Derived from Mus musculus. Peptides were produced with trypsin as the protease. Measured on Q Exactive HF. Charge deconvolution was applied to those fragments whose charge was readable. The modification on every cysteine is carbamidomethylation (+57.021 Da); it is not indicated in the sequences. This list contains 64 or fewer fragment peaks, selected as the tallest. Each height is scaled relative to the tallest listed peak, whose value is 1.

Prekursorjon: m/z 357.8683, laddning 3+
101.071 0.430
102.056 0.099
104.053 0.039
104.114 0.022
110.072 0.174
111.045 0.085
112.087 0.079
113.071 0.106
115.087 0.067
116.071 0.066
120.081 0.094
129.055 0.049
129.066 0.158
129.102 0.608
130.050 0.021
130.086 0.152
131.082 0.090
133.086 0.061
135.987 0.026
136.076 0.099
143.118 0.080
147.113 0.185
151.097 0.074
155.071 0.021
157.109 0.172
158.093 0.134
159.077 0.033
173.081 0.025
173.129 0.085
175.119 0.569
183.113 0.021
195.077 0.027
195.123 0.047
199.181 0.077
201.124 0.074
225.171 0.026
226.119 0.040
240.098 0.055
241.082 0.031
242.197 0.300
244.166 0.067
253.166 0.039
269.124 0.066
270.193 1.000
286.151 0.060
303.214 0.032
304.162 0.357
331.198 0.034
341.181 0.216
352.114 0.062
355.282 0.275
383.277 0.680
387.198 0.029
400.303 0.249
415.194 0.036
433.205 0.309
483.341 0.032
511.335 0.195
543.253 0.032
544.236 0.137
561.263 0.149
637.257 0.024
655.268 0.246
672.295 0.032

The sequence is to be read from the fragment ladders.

The neutral mass calculated from the precursor m/z 357.8683 and charge 3+ is 1070.583 Da.

y series | from C-terminus | start H2O + H+ (19.018):
y1 175.119: +156.101 = R
y2 304.162: +129.043 = E
y3 433.205: +129.043 = E
y4 561.263: +128.058 = Q
Spacing between the final y ion and MH+: 510.33 = a gap of unknown composition

For the b series, read from the N-terminus and start from a proton (1.007):
b2 270.193: +269.186 = perhaps L/I + R (order unknown)
b3 383.277: +113.084 = L/I
b4 511.335: +128.058 = Q

Combined: [gap 269.186]LQQEER. These steps give only the mass of each gap. Each L may be isoleucine.

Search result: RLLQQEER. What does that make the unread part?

RL weighs 269.185, for the gap of 269.186.
Its calculated mass is 1070.583 Da, and the precursor gives 1070.583.

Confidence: 99%
Explained peaks: 101.071 = imm(Q), 102.056 = imm(E), 112.087 = imm(R-NH3), 157.109 = y1-H2O, 158.093 = y1-NH3, 175.119 = y1, 242.197 = a2, 253.166 = b2-NH3, 270.193 = b2, 286.151 = y2-H2O, 304.162 = y2, 355.282 = a3, 383.277 = b3, 415.194 = y3-H2O, 433.205 = y3, 483.341 = a4, 511.335 = b4, 543.253 = y4-H2O, 544.236 = y4-NH3, 561.263 = y4, 672.295 = y5-NH3